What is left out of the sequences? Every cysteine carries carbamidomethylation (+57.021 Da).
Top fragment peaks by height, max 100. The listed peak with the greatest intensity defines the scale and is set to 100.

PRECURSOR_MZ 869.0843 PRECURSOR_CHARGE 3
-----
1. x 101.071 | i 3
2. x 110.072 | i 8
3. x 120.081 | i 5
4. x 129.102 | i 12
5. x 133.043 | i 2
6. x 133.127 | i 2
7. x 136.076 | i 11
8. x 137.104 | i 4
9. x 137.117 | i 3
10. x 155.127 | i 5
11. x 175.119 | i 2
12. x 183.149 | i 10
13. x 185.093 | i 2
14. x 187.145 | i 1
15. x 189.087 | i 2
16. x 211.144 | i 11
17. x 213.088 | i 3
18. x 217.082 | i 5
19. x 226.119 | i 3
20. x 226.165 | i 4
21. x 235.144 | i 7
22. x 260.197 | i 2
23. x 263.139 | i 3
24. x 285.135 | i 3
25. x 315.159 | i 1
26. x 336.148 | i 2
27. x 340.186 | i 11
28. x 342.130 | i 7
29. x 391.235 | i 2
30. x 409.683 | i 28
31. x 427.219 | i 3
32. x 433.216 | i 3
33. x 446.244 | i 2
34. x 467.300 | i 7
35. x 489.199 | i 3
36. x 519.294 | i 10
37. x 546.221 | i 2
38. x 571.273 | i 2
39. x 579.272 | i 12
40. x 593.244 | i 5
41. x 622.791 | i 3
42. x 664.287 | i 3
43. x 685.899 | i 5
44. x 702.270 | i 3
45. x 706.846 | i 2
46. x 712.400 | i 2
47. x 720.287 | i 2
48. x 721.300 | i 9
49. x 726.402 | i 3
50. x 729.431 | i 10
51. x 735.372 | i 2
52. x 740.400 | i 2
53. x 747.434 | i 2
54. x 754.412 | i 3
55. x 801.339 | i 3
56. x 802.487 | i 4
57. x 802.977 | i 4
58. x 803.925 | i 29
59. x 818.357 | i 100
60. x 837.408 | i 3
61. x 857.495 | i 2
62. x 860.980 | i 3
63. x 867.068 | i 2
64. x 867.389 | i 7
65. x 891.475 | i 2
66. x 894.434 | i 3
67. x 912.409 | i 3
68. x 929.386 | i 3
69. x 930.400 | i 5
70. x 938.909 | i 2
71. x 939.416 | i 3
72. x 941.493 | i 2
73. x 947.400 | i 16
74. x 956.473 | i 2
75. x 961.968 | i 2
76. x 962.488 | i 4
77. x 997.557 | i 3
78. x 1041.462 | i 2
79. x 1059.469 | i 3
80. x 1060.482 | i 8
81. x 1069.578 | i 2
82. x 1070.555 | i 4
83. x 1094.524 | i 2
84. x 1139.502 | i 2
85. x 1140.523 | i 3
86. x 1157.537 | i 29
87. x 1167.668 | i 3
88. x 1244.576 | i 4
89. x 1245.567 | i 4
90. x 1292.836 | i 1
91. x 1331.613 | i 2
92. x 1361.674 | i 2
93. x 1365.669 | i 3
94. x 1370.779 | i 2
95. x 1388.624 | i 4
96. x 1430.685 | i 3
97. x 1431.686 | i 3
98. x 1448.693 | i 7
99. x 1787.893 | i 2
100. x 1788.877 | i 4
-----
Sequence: YVKQPLPDEFGSSPLEPGACNGSR
Reliability: secure
Mods: only the fixed ones; Elemental formula: C113H173N31O38S; Precursor mass error: +1.2 ppm; Intensity explained: 69%; Protein: Ubiquitin carboxyl-terminal hydrolase 4 (USP4, Q13107); Residues: 630-653; Organism: Homo sapiens
Annotation:
818.357: y8
1157.537: y11
409.683: y8^2+
947.400: y9
579.272: y11^2+
211.144: int. PL
340.186: int. PLE
136.076: immonium Y
729.431: b6
183.149: int. PL-CO
519.294: b4
721.300: y7
1060.482: y10
235.144: a2
467.300: int. KQPL
342.130: int. PDE
1448.693: b13
120.081: immonium F
593.244: y5
930.400: y18-NH3^2+
1388.624: y14
1070.555: b9
962.488: b18-H2O^2+
1244.576: y12
664.287: y6
213.088: int. PD
1431.686: b13-NH3
939.416: y18^2+ M+1
929.386: y9-H2O
263.139: b2
489.199: int. PDEF
433.216: y4
622.791: y12^2+
894.434: b16^2+
101.071: immonium Q
427.219: int. SPLE
1140.523: y11-NH3
801.339: y8-NH3
226.119: int. QP
1430.685: b13-H2O
1787.893: b16
175.119: y1
546.221: int. PDEFG
938.909: y18^2+
712.400: b6-NH3
133.043: immonium C(cam)
1361.674: b12
391.235: b3
185.093: int. SP
1331.613: y13

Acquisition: The sample was taken from Homo sapiens. Recorded for this sample: extract: whole proteome; method: triplex SILAC (light/medium/heavy), basic reversed-phase fractionation, Q Exactive; silac mix: light DMSO, medium lenalidomide 1 uM, heavy lenalidomide 10 uM; fraction: 04. Digestion enzyme: trypsin. Fragmentation mode: HCD.